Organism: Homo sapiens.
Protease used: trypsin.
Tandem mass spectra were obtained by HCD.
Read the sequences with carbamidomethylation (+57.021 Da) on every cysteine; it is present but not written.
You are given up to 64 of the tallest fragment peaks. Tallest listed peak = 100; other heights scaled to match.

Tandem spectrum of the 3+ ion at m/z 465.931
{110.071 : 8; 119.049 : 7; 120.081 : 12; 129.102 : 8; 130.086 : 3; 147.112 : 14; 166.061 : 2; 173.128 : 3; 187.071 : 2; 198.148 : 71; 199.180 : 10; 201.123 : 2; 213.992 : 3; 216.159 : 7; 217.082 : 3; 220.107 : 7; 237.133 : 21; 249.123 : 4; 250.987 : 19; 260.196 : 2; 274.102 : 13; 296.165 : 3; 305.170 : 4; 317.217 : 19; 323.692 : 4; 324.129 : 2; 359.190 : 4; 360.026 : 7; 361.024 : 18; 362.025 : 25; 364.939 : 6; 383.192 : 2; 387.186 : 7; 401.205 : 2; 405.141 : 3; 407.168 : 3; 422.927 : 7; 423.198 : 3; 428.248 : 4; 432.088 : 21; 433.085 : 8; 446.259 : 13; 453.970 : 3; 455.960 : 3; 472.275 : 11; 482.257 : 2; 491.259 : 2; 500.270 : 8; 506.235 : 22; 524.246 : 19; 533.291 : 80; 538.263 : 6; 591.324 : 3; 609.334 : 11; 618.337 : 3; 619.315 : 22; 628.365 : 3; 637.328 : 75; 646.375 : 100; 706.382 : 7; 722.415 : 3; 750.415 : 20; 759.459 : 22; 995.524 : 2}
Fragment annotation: y1 147.112; y2 260.196; y3 317.217; y4 446.259; y5 533.291; y6 646.375; y6²⁺ 323.692; y7 759.459; b2 237.133; b4 423.198; b5 524.246; b6 637.328; b7 750.415; y1-H2O 129.102; y1-NH3 130.086; y4-H2O 428.248; y6-H2O 628.365; b5-H2O 506.235; b6-H2O 619.315; a6 609.334; a7 722.415; int LS-CO 173.128; int N[Deamidated]A 187.071; int LS 201.123; int SE 217.082; int SEG 274.102; int HN[Deamidated]A 324.129; int LSEG 387.186; int N[Deamidated]ATL 401.205; immonium H 110.071
Candidate: VHN[Deamidated]ATLILSEGLK
Confidence: 99%
Not ruled out: none found
PTMs: deamidation on N3; Calculated mass: 1394.7769 Da